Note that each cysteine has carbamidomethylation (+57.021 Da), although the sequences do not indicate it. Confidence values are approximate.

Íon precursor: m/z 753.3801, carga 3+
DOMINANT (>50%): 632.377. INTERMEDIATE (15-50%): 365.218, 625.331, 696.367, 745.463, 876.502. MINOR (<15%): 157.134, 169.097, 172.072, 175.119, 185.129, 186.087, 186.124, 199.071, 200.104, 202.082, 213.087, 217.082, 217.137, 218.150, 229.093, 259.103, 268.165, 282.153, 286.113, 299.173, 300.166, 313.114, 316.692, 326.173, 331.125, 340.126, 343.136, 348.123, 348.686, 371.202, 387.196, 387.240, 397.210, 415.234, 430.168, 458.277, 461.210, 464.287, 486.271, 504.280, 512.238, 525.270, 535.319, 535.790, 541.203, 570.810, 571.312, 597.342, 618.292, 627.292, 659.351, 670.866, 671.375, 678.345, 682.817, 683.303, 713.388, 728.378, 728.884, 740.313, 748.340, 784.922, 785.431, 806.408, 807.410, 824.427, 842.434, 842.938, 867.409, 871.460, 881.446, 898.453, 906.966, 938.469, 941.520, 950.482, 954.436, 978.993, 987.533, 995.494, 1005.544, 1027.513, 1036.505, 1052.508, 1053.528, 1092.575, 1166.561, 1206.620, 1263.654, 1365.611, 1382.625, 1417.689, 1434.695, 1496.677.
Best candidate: GGGKPDIAQGGGGNSEMIPAVFAK
Conf.: 99%
Other contenders: -
Modifications: none; Calculated monoisotopic mass: 2257.1161 Da; Explained intensity: 75%; Backbone bonds with an ion: 18 of 23; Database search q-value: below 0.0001; Species: Frankia alni; Residues whose order the peaks leave open: P5-I7, A23-K24
Assignments: 218.150 [y2], 365.218 [y3], 464.287 [y4], 535.319 [y5], 268.165 [y5++], 632.377 [y6], 316.692 [y6++], 745.463 [y7], 876.502 [y8], 1005.544 [y9], 1092.575 [y10], 1206.620 [y11], 1434.695 [y15], 172.072 [b3], 300.166 [b4], 625.331 [b7], 696.367 [b8], 348.686 [b8++], 824.427 [b9], 881.446 [b10], 938.469 [b11], 995.494 [b12], 1052.508 [b13], 1166.561 [b14], 627.292 [b15++], 1382.625 [b16], 987.533 [y9-H2O], 1417.689 [y15-NH3], 282.153 [b4-H2O], 806.408 [b9-H2O], 618.292 [b15-H2O++], 1365.611 [b16-NH3], 682.817 [b16-H2O++], 683.303 [b16-NH3++], 748.340 [b17-H2O++], 157.134 [internal IA-CO], 169.097 [internal PA], 185.129 [internal IA], 186.087 [internal QG], 186.124 [internal GK], 199.071 [internal SE-H2O], 200.104 [internal AQ], 202.082 [internal NS], 213.087 [internal PD], 217.082 [internal SE], 229.093 [internal GGN], 259.103 [internal GNS], 286.113 [internal GGGN], 313.114 [internal NSE-H2O], 326.173 [internal PDI], 331.125 [internal NSE], 348.123 [internal SEM], 397.210 [internal PDIA], 415.234 [internal PAVF], 461.210 [internal SEMI], 486.271 [internal PAVFA], 525.270 [internal PDIAQ]

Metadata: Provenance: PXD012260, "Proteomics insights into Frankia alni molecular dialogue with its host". Organism: Frankia alni ACN14a. Sample conditions: strain: ACN14a. The peptides come from proteins digested with trypsin. Acquisition was done on Q Exactive.